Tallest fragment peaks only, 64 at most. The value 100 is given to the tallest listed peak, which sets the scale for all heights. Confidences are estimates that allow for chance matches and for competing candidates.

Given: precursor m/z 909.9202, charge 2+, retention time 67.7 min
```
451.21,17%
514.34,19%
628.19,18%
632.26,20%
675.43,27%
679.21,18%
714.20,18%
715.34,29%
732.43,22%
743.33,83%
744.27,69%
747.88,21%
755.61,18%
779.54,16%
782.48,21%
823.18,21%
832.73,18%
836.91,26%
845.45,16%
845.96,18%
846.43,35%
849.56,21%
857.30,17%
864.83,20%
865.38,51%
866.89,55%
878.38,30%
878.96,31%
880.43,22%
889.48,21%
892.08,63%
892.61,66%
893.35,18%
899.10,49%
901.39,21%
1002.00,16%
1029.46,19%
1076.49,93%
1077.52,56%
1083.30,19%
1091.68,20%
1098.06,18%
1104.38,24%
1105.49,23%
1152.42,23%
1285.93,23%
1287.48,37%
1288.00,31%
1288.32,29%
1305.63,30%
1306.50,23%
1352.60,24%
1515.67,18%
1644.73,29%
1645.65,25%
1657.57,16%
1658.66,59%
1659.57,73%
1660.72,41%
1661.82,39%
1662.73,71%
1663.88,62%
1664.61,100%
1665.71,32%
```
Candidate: (tmtpro)-YC(cam)DMTESNPLER, firm
PTMs: a TMTpro tag on the N-terminus and carbamidomethylation on C2 | Molecular formula: C69[13C]7H120N18[15N]2O27S2 | Matched intensity: 21% | Protein match: Cysteine-rich secretory protein 1 (CRISP1, Q9XSD3) | Location: 81-92 | Organism: Macaca mulatta | Neutral mass: 1817.826 Da
Interpreted peaks: y4+ = 514.34, y5+ or b2+ = 628.19, y6+ or a3+ = 715.34, b3+ = 743.33, y9+ = 1076.49, y9+ iso1 = 1077.52, b6+ = 1104.38, b8+ = 1305.63, b8+ iso1 = 1306.50, b10+ = 1515.67, b11+ = 1644.73, b11+ iso1 = 1645.65

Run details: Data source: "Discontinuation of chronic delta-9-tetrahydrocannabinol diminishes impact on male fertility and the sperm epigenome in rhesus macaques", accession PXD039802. Organism of origin: Macaca mulatta. Conditions of this sample: run type: fraction series; material: seminal fluid; mixed conditions: pre-THC, moderate THC, heavy THC and post-discontinuation samples plus pooled reference. Peptides were generated by digestion with trypsin. The instrument in this experiment was Orbitrap Fusion. Fragments were measured at unit resolution, so match them within 0.5 m/z.